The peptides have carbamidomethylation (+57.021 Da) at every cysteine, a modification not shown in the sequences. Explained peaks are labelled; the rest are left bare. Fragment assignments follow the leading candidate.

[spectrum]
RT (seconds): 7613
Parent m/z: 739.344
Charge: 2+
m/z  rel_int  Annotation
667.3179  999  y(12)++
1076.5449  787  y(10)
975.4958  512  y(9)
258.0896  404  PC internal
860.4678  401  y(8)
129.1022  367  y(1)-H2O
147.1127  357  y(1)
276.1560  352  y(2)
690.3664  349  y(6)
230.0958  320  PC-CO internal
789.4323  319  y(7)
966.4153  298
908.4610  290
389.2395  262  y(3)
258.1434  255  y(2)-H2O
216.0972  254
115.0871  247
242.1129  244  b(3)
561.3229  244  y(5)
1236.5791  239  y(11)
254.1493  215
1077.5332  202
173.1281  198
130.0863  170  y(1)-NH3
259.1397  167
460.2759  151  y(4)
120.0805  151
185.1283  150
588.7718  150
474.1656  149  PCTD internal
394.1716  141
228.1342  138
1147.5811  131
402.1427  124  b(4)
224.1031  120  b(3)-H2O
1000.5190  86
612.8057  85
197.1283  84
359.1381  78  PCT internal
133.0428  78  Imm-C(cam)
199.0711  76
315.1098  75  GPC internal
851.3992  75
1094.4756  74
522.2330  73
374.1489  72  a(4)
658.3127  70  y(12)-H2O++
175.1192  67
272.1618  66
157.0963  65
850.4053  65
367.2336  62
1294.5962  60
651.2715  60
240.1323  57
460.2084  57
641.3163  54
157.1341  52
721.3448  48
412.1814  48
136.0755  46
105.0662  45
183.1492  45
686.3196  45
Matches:
#1 SGPCTDAVETAIEK, confident, 99%
Calculated mass: 1476.6766 Da
Explained intensity: 64%
Cleavages seen: 12 of 13
Observed mass: 1476.673 Da
Stretches of unproven order: S1-G2
Probably co-isolated: IASIQDSLESCQK (2+, m/z 739.86): b(2) (185.1283); b(3) (272.1618); y(4) (522.2330); y(5) (651.2715); y(8) (966.4153); y(9) (1094.4756); y(11) (1294.5962)

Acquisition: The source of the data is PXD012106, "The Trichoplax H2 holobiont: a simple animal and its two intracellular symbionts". Taxonomy: Trichoplax sp. H2. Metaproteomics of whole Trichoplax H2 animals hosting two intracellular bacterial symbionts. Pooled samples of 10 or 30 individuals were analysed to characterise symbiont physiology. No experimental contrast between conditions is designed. Digestion was done with trypsin. Which instrument and fragmentation? Q Exactive and HCD.